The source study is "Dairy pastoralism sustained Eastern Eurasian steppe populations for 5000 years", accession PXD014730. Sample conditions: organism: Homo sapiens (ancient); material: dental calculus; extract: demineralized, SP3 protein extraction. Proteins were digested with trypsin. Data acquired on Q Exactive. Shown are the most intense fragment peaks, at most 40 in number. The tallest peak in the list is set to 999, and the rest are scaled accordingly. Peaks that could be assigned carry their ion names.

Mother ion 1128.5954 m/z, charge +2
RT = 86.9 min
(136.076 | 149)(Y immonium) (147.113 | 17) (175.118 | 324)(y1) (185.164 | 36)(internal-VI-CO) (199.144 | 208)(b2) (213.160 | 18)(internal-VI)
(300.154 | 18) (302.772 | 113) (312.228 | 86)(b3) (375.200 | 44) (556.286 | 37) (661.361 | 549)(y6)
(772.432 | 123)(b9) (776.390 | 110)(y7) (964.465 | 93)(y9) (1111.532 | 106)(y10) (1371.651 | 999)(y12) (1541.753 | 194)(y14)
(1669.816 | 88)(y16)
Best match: VVIFGAGAGLPYFSTDTVSAQR, probability 90%
Molecular formula: C103H158N26O31
Calculated mass: 2255.1586 Da
Backbone bonds with an ion: 11 of 21
Order not fixed by the main ion series: F4-A6, G7-A8, P11-Y12, S14-T15, T17-Q21